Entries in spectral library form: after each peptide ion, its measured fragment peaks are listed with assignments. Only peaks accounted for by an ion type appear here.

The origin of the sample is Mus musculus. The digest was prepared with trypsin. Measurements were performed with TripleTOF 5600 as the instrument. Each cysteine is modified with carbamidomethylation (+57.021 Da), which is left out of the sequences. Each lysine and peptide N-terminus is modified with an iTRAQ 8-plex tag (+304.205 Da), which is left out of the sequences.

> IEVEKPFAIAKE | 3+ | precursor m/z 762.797
317.196:0.34[y3-18(2+)] 390.297:0.24[a1] 418.292:0.96[b1] 429.249:0.18[internal PFAI] 547.334:1.00[b2] 580.361:0.36[y2] 604.380:0.29[b5(2+)] 618.412:0.20[a3]
646.415:0.30[b3] 651.388:0.48[y3] 747.453:0.26[y4-17] 764.483:0.36[y4] 775.441:0.62[b4] 790.456:0.20[internal EVEK] 835.522:0.19[y5] 1079.641:0.86[y7]
1451.881:0.24[b7] 1522.902:0.49[b8]
Reliability: near certain

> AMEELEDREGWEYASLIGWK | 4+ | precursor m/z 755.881
376.256:0.40[b1] 451.316:0.94[y1] 479.287:0.20[a2] 507.289:0.25[b2] 636.321:0.21[b3] 637.399:0.53[y2] 694.405:1.00[y3] 807.489:0.32[y4]
890.405:0.57[b12(2+)] 971.928:0.29[b13(2+)] 1007.492:0.20[b6] 1041.969:0.65[b15-18(2+)] 1050.982:0.40[b15(2+)] 2083.890:0.65[b15-17]
Reliability: near certain

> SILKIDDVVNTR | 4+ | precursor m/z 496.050
175.117:0.41[y1] 231.062:0.10[internal DD] 259.142:0.20[y2-17] 276.165:0.11[y2] 305.210:0.40[intact tag] 373.177:0.18[y3-17] 390.209:0.24[y3] 392.240:1.00[b1]
472.253:0.10[y4-17] 477.330:0.26[a2] 487.312:0.30[b2-18] 489.280:0.70[y4] 505.326:0.76[b2] 588.348:0.55[y5] 618.411:0.16[b3] 703.382:0.58[y6]
800.391:0.16[y7-18] 818.399:0.59[y7] 931.502:0.28[y8] 1050.703:0.42[b4]
Reliability: near certain

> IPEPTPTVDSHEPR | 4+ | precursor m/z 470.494
110.071:0.20[immonium H] 175.119:0.25[y1] 272.174:0.92[y2] 305.211:0.39[intact tag] 340.127:0.07[internal DSH] 354.140:0.12[internal SHE] 390.301:0.21[a1] 401.216:0.09[y3]
413.203:0.09[internal PTVD] 418.295:1.00[b1] 538.273:0.13[y4] 625.307:0.68[y5] 644.385:0.10[b3] 740.333:0.46[y6] 839.401:0.33[y7] 940.449:0.29[y8]
1037.502:0.34[y9] 1138.546:0.13[y10] 1235.605:0.11[y11]
Reliability: very likely

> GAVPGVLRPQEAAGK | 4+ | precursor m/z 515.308
305.210:0.22[intact tag] 362.228:0.55[b1] 405.270:0.43[a2] 433.267:1.00[b2] 451.310:0.38[y1] 504.341:0.16[a3] 508.336:0.20[y2] 532.331:0.39[b3]
579.368:0.15[y3] 1029.599:0.12[p(2+)] 1429.834:0.33[y11] 1526.856:0.13[y12]
Reliability: near certain